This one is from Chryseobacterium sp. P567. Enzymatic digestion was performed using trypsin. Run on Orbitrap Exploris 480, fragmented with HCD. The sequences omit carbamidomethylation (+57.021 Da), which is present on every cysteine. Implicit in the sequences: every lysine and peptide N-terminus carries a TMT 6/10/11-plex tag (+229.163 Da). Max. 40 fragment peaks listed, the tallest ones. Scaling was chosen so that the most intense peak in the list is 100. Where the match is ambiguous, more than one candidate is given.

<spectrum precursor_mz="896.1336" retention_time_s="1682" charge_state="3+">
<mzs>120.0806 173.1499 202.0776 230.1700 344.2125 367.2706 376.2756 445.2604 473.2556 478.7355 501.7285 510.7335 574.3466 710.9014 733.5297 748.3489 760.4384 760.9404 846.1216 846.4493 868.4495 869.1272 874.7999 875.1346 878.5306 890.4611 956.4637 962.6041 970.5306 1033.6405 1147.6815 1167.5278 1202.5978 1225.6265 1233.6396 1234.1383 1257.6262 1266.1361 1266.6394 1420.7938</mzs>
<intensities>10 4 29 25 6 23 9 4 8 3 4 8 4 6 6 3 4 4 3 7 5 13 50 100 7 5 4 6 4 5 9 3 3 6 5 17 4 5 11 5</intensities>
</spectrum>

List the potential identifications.
NEM(ox)QGNTFVCLNANDKK
Confidence in the match: very high, 99%

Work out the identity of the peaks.
875.1346 -> prec-CH4SO+++ iso1; 874.7999 -> prec-CH4SO+++; 230.1700 -> intact tag; 367.2706 -> y2++; 120.0806 -> imm(F); 376.2756 -> y1; 1147.6815 -> y6; 473.2556 -> b2; 344.2125 -> b1; 733.5297 -> y2; 962.6041 -> y4; 710.9014 -> y8++; 1420.7938 -> y8; 1033.6405 -> y5; 890.4611 -> prec-NH3+++; 445.2604 -> a2; 574.3466 -> y6++; 760.9404 -> y9++ iso1; 956.4637 -> b7-CH4SO; 760.4384 -> y9++; 748.3489 -> b4; 1167.5278 -> b8; 1202.5978 -> b9-CH4SO

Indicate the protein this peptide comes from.
Long-chain fatty acid--CoA ligase (EU348_10520, A0A411DMK1, Chryseobacterium indologenes), residues 387 to 403.

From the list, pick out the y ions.
y1, y2, y4, y5, y6, y8 and y9.